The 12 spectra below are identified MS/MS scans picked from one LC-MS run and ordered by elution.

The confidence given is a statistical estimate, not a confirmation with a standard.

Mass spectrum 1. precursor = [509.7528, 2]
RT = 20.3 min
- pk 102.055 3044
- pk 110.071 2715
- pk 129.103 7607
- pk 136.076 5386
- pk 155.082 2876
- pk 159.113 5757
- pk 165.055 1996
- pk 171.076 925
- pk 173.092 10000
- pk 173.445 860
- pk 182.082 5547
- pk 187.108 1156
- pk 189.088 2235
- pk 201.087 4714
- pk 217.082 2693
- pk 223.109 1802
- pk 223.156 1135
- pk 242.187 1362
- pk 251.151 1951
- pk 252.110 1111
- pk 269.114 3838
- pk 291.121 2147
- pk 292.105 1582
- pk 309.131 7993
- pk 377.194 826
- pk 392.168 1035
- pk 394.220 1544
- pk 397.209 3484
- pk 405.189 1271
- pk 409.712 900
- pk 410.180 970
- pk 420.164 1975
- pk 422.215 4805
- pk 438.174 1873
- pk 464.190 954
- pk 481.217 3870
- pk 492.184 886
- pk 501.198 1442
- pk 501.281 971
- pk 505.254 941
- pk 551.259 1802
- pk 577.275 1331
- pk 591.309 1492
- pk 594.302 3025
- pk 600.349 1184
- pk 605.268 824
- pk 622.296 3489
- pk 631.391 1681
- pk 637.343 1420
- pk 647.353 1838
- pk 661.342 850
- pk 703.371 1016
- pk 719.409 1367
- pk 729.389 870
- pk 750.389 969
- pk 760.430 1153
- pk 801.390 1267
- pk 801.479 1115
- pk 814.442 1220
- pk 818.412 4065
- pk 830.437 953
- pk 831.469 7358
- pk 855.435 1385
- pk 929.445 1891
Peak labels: 102.055: imm. E | 110.071: imm. H | 136.076: imm. Y | 173.092: a2 | 182.082: y1 | 201.087: b2 | 269.114: y2 | 309.131: int GNH | 397.209: y3 | 409.712: y7++ | 422.215: int GNHI | 438.174: int EGNH | 492.184: b5-NH3 | 594.302: a6 | 605.268: b6-NH3 | 622.296: b6 | 647.353: y5 | 750.389: b7 | 801.390: y7-NH3 | 818.412: y7 | 929.445: y8-H2O
Match: AEGNHIKSY (near certain)
Monoisotopic mass: 1017.4880 Da

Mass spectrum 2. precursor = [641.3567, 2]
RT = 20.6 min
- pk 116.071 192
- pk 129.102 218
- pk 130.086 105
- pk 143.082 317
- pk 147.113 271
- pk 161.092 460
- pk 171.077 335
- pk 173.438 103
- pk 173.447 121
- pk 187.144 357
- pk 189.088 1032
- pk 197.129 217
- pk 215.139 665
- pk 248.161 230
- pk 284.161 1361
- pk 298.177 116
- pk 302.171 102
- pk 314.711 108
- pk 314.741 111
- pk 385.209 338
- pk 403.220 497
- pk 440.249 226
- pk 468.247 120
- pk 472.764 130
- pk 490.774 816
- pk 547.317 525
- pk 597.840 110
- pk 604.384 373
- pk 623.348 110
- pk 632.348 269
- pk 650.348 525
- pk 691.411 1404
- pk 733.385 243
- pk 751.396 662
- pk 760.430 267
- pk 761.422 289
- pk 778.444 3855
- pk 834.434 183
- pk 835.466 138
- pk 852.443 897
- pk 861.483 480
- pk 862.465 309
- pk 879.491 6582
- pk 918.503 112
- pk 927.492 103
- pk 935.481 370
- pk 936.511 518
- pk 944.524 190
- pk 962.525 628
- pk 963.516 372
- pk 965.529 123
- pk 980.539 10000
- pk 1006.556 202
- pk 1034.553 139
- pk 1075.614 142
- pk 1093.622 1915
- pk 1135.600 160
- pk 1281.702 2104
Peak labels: 129.102: y1-H2O | 130.086: y1-NH3 | 147.113: y1 | 161.092: a2 | 171.077: b2-H2O | 187.144: int TI-CO | 189.088: b2 | 197.129: int TI-H2O | 215.139: int TI | 248.161: y2 | 284.161: b3-H2O | 302.171: b3 | 385.209: b4-H2O | 403.220: b4 | 440.249: y8++ | 468.247: b9++ | 490.774: y9++ | 547.317: y10++ | 597.840: y11++ | 604.384: y5 | 632.348: parent-H2O++ | 691.411: y6 | 760.430: y7-H2O | 761.422: y7-NH3 | 778.444: y7 | 861.483: y8-H2O | 862.465: y8-NH3 | 879.491: y8 | 935.481: b9 | 962.525: y9-H2O | 963.516: y9-NH3 | 980.539: y9 | 1006.556: a10 | 1034.553: b10 | 1075.614: y10-H2O | 1093.622: y10 | 1135.600: b11 | 1281.702: parent
Match: STITTSSTRVTK (near certain)
Monoisotopic mass: 1280.6936 Da

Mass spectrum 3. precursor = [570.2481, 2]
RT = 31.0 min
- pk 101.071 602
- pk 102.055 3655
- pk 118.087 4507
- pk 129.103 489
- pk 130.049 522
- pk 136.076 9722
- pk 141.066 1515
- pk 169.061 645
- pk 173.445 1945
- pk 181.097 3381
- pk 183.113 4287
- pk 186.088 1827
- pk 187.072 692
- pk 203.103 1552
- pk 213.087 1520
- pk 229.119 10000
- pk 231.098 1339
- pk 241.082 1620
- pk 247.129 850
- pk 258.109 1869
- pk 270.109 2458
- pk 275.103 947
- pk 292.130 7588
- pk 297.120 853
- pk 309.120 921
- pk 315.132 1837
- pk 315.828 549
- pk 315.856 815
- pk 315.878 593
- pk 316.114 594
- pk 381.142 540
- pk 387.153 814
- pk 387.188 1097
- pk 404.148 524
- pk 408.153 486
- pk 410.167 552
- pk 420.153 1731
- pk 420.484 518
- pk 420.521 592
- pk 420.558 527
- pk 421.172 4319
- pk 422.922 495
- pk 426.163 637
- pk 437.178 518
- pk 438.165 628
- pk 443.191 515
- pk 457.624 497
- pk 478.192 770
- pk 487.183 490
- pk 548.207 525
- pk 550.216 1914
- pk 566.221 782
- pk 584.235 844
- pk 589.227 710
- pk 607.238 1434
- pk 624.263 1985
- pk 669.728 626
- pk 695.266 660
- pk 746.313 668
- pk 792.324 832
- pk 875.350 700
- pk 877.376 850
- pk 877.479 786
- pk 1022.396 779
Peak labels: 101.071: imm. Q | 102.055: imm. E | 118.087: y1 | 136.076: imm. Y | 169.061: int EG-H2O | 186.088: int GQ | 187.072: int EG | 203.103: int TE-CO | 213.087: int TE-H2O | 229.119: y2-H2O | 231.098: int TE | 247.129: y2 | 258.109: int QE | 275.103: b2-NH3 | 292.130: b2 | 297.120: int EGQ-H2O | 315.132: int EGQ | 316.114: int EEG | 387.153: int QEE | 387.188: y4-H2O | 404.148: b3-NH3 | 421.172: b3 | 550.216: b4 | 589.227: b5-H2O | 607.238: b5 | 792.324: b7 | 875.350: b8-H2O
Match: YQEEGQGTEV (near certain)
Monoisotopic mass: 1138.4778 Da

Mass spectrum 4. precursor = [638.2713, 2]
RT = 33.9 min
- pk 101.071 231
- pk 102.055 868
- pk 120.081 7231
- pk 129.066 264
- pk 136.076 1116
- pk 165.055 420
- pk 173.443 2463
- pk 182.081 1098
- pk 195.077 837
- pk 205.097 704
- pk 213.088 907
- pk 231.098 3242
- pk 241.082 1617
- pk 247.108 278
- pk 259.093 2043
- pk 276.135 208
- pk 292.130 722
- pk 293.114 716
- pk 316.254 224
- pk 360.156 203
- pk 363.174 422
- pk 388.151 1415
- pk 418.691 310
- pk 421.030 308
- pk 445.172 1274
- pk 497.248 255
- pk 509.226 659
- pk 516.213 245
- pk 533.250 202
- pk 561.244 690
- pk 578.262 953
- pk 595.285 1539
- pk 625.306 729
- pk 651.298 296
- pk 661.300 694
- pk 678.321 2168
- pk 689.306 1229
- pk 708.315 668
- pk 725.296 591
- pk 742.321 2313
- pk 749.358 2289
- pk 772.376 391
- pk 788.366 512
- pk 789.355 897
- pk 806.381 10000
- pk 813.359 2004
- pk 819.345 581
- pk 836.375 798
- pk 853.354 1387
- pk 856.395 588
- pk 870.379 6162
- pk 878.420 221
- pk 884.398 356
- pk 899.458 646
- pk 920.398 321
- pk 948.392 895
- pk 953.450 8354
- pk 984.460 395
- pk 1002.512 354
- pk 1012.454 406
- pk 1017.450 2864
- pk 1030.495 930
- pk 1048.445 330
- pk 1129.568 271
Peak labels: 101.071: imm. Q | 102.055: a1 | 120.081: imm. F | 129.066: int GA | 136.076: imm. Y | 182.081: y1 | 205.097: int FG | 231.098: a2 | 241.082: b2-H2O | 259.093: b2 | 276.135: int FGA | 292.130: y2-H2O | 293.114: y2-NH3 | 388.151: b3-H2O | 445.172: b4-H2O | 509.226: y8++ | 516.213: b5-H2O | 561.244: int M[Oxidation]REQ | 578.262: y4-NH3 | 595.285: y4 | 678.321: y5-CH4SO | 725.296: y5-NH3 | 742.321: y5 | 749.358: y6-CH4SO | 806.381: y7-CH4SO | 813.359: y6 | 819.345: b7-H2O | 853.354: y7-NH3 | 870.379: y7 | 948.392: b8-H2O | 953.450: y8-CH4SO | 1017.450: y8
Match: EEFGAM[Oxidation]REQY (near certain)
Monoisotopic mass: 1274.5238 Da

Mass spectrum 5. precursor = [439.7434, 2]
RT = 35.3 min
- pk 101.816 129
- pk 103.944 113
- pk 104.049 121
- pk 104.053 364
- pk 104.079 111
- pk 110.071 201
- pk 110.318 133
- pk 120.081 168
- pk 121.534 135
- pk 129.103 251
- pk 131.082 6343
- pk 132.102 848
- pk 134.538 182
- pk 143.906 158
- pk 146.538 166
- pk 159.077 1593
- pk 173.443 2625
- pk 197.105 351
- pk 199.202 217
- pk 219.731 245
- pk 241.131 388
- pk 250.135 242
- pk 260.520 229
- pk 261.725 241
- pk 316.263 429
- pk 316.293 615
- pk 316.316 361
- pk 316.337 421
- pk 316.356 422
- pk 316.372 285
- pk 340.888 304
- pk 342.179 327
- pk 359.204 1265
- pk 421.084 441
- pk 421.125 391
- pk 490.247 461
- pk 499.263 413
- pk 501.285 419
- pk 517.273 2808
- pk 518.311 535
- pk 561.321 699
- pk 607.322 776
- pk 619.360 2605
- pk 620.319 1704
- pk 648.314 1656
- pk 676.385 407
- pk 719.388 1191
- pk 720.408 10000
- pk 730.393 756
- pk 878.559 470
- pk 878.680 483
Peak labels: 104.053: imm. M | 131.082: a2 | 132.102: y1 | 159.077: b2 | 250.135: b5-H2O++ | 359.204: int TTR | 490.247: int TTRM | 499.263: b5-H2O | 501.285: y4-NH3 | 517.273: b5 | 518.311: y4 | 619.360: y5 | 620.319: a6 | 648.314: b6 | 720.408: y6
Match: SATTRMVL (near certain)
Monoisotopic mass: 877.4691 Da

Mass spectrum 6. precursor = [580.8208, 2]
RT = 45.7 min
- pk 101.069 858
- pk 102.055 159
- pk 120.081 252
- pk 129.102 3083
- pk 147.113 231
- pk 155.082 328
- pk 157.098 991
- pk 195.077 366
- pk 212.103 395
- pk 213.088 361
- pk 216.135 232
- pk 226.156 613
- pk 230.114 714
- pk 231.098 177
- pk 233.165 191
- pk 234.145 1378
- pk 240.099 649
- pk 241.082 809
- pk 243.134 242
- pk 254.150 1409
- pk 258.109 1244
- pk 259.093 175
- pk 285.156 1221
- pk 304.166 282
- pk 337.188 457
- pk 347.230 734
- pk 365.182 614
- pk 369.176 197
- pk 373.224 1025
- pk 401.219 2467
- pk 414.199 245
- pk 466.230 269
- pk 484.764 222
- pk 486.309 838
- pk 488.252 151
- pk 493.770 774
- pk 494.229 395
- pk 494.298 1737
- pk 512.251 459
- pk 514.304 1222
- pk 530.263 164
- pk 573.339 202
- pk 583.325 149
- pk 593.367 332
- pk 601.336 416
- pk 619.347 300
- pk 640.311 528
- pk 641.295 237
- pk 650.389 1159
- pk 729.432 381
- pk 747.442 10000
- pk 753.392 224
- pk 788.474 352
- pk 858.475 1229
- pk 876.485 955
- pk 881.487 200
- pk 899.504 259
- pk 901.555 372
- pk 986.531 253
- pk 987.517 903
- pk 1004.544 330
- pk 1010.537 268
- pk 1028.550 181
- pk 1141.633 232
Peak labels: 102.055: imm. E | 120.081: imm. F | 129.102: a2 | 147.113: y1 | 155.082: int PG | 157.098: b2 | 216.135: y2-H2O | 230.114: int QE-CO | 234.145: y2 | 240.099: int QE-H2O | 254.150: int PGV | 258.109: int QE | 285.156: b3 | 304.166: int GVF | 347.230: y3 | 401.219: int PGVF | 414.199: b4 | 493.770: y9-H2O++ | 494.229: b5-NH3 | 494.298: y4 | 514.304: int PGVFI | 593.367: y5 | 601.336: int PGVFIS | 650.389: y6 | 729.432: y7-H2O | 747.442: y7 | 858.475: y8-H2O | 876.485: y8 | 986.531: y9-H2O | 987.517: y9-NH3 | 1004.544: y9
Match: GVQEPGVFISK (near certain)
Monoisotopic mass: 1159.6237 Da

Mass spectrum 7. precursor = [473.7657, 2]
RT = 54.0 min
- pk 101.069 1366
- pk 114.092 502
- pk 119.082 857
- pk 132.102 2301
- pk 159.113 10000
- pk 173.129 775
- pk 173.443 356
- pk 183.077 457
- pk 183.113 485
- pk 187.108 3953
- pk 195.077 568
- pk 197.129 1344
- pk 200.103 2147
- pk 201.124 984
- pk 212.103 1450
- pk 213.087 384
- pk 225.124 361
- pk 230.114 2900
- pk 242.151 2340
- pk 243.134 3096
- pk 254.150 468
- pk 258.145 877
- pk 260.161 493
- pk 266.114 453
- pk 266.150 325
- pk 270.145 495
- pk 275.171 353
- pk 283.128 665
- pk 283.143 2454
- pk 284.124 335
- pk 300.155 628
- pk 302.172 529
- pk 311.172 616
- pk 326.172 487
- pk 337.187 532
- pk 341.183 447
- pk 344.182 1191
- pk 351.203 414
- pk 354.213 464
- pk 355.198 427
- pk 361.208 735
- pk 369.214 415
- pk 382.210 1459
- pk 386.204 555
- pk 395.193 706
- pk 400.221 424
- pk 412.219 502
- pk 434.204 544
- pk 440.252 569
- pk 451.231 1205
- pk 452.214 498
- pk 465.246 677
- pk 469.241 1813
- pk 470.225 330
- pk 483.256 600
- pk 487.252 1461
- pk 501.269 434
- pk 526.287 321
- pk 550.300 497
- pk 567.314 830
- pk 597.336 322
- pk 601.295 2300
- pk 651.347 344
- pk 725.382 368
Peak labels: 114.092: y1-H2O | 132.102: y1 | 159.113: a2 | 173.129: int TV-CO | 183.113: int TV-H2O | 187.108: b2 | 200.103: int AQ | 201.124: int TV | 212.103: int QT-H2O | 230.114: int QT | 242.151: y2-H2O | 243.134: y2-NH3 | 258.145: b3 | 260.161: y2 | 302.172: int TVT | 344.182: y3-NH3 | 361.208: y3 | 386.204: b4 | 400.221: int VAQT | 465.246: parent-NH3++ | 469.241: b5-H2O | 470.225: b5-NH3 | 487.252: b5
Match: SVAQTVTQL (near certain)
Monoisotopic mass: 945.5131 Da

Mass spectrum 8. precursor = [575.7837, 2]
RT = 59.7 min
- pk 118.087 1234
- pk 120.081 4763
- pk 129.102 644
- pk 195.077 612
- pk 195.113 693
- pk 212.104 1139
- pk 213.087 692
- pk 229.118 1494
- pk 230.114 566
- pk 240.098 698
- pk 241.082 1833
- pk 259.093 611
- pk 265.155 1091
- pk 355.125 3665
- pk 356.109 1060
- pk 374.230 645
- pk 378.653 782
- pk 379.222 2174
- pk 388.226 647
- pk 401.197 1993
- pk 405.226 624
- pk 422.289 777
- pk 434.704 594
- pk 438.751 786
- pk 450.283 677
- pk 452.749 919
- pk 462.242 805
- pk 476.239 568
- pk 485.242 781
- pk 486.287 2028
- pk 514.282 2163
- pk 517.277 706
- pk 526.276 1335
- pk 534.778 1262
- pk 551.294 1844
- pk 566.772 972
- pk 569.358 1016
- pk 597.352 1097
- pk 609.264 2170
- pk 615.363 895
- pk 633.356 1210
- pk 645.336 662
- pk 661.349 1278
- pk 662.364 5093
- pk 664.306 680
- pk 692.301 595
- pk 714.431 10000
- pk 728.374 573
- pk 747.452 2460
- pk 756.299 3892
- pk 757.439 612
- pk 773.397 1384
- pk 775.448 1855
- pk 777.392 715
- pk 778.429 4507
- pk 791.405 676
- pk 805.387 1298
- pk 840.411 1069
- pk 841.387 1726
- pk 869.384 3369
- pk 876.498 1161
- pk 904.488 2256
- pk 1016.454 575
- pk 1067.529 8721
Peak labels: 118.087: y1 | 120.081: imm. F | 230.114: a2 | 240.098: b2-H2O | 241.082: b2-NH3 | 265.155: y2 | 355.125: b3-H2O | 356.109: b3-NH3 | 378.653: b6-NH3++ | 401.197: int PRM[Oxidation] | 434.704: b7-H2O++ | 514.282: int PRM[Oxidation]L | 566.772: parent-H2O++ | 609.264: b5-NH3 | 661.349: int PRM[Oxidation]LF | 714.431: y6-CH4SO | 756.299: b6-NH3 | 778.429: y6 | 869.384: b7-NH3 | 1016.454: b8-NH3
Match: QEDPRM[Oxidation]LFV (very likely)
Monoisotopic mass: 1149.5488 Da
Probable second peptide in the scan: RTFEKIEEV/2 at m/z 575.81, with 405.226: b3 | 662.364: b5 | 775.448: b6 | 904.488: b7

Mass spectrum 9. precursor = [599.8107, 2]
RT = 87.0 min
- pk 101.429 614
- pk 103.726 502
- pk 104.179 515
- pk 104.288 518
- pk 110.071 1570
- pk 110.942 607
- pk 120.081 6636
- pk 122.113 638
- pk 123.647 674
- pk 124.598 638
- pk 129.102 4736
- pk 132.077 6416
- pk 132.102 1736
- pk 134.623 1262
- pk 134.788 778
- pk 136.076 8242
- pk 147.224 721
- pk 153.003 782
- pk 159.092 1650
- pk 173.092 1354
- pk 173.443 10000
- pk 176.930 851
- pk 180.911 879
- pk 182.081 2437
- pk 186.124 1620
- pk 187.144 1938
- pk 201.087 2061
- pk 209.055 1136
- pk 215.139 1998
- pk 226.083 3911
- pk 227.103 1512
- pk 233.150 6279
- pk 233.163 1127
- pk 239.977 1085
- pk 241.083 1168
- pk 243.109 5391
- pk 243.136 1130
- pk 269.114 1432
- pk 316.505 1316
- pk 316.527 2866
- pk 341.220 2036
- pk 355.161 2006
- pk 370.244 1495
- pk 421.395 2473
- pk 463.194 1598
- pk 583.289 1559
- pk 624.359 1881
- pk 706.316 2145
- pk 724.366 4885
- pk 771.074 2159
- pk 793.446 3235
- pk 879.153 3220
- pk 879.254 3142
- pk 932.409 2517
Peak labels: 120.081: imm. F | 132.102: y1 | 136.076: imm. Y | 215.139: y2-H2O | 226.083: b2-NH3 | 233.150: y2 | 243.109: b2 | 463.194: b4 | 706.316: b6 | 793.446: y7
Match: NQYGKDFLTL (near certain)
Monoisotopic mass: 1197.6030 Da

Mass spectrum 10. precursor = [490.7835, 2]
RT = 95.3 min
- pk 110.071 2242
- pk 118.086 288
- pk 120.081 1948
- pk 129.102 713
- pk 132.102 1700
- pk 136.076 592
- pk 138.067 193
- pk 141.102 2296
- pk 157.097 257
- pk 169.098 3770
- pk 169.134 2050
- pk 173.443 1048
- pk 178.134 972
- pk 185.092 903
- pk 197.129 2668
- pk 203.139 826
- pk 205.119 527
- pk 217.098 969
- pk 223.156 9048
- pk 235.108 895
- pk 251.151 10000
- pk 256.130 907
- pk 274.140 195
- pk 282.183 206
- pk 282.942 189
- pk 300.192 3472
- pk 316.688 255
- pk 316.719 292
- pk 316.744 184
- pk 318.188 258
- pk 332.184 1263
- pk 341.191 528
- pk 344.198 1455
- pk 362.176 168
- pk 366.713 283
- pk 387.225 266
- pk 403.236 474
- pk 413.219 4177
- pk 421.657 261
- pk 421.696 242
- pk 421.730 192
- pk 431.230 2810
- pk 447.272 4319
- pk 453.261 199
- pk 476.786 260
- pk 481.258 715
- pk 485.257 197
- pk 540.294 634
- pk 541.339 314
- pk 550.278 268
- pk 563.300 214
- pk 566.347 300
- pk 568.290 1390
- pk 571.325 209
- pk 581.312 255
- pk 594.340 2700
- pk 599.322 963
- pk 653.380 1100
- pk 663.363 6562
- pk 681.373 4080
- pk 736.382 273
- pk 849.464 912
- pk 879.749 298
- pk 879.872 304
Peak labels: 110.071: imm. H | 120.081: imm. F | 132.102: y1 | 141.102: int PA-CO | 157.097: int SP-CO | 169.098: int PA | 169.134: int PV-CO | 185.092: int SP | 197.129: int PV | 203.139: y2 | 217.098: int FS-H2O | 223.156: a2 | 235.108: int FS | 251.151: b2 | 256.130: int SPA | 282.183: y3-H2O | 300.192: y3 | 332.184: b6-H2O++ | 341.191: b6++ | 344.198: int PVF | 387.225: y4 | 431.230: int PVFS | 447.272: b4 | 566.347: a5 | 594.340: b5 | 599.322: int PVFSPA | 653.380: a6 | 663.363: b6-H2O | 681.373: b6 | 849.464: b8
Match: HIPVFSPAL (near certain)
Monoisotopic mass: 979.5491 Da

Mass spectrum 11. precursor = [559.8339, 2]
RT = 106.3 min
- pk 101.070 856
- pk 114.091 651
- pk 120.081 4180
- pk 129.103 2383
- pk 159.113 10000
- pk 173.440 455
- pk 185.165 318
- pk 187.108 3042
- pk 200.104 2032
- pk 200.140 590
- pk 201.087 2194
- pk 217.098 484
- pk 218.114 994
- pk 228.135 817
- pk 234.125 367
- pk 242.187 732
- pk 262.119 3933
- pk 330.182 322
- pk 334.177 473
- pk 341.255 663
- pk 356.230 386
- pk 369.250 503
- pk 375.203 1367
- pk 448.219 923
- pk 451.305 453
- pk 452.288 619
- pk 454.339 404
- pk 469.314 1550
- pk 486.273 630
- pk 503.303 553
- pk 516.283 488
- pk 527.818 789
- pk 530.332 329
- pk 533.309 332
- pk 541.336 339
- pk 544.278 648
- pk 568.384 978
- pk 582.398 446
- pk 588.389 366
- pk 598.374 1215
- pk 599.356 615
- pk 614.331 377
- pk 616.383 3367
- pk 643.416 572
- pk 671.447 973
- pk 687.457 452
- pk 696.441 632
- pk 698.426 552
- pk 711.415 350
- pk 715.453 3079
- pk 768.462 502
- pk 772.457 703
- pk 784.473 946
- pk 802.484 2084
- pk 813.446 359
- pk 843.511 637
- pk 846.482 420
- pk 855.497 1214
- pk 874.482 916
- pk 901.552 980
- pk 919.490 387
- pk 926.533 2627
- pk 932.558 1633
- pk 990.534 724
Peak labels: 101.070: imm. Q | 120.081: imm. F | 159.113: a2 | 187.108: b2 | 200.104: y2-H2O | 200.140: int NI-CO | 201.087: y2-NH3 | 218.114: y2 | 228.135: int NI | 234.125: int FN-CO | 242.187: int IK | 262.119: int FN | 334.177: b3 | 341.255: int KLV | 356.230: int NIK | 375.203: int FNI | 448.219: b4 | 454.339: int IKLV | 469.314: int NIKL | 541.336: y5-NH3 | 544.278: b5-NH3 | 671.447: y6 | 768.462: y7-NH3 | 784.473: b7-H2O | 802.484: b7 | 901.552: b8 | 932.558: y8
Match: SVFNIKLVQA (near certain)
Monoisotopic mass: 1117.6495 Da

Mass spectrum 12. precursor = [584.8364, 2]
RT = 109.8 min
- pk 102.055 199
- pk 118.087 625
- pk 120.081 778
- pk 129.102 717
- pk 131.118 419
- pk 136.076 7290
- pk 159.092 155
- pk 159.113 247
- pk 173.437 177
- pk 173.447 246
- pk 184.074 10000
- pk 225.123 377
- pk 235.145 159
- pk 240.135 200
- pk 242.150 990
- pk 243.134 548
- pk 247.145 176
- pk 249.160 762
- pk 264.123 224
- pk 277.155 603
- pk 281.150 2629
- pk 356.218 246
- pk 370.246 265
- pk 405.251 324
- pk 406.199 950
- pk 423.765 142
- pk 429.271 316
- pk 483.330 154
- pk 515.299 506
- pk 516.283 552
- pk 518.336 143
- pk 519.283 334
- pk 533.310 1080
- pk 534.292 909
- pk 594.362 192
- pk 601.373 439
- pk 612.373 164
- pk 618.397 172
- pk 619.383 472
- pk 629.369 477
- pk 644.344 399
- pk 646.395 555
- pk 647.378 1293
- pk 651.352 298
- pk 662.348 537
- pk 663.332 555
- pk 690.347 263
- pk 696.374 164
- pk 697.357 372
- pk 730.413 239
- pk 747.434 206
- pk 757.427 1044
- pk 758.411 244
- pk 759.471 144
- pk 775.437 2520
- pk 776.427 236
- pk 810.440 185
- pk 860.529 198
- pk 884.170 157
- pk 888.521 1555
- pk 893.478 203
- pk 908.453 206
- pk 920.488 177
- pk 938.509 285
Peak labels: 102.055: imm. E | 118.087: y1 | 136.076: imm. Y | 225.123: b2-NH3 | 242.150: b2 | 243.134: int IE | 249.160: int YI-CO | 277.155: int YI | 281.150: y2 | 356.218: int IEI | 370.246: b3 | 405.251: int KYI | 406.199: int YIE | 515.299: b4-H2O | 516.283: b4-NH3 | 519.283: y8-H2O++ | 533.310: b4 | 534.292: int KYIE | 618.397: a5 | 629.369: b5-NH3 | 646.395: b5 | 757.427: b6-H2O | 758.411: b6-NH3 | 775.437: b6 | 860.529: a7 | 888.521: b7
Match: LQKYIEIYV (near certain)
Monoisotopic mass: 1167.6540 Da

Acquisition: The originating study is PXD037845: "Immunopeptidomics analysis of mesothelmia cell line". Organism of origin: Homo sapiens. Cryomilled cells lysed in IGEPAL buffer; HLA-I complexes captured with W6/32 antibody, eluted with 10% acetic acid, RP-HPLC fractionated into 48 fractions concatenated to 10; nanoLC C18 Orbitrap Fusion DDA, HCD, no enzyme. No protease was added before measurement. These spectra were measured on Orbitrap Fusion.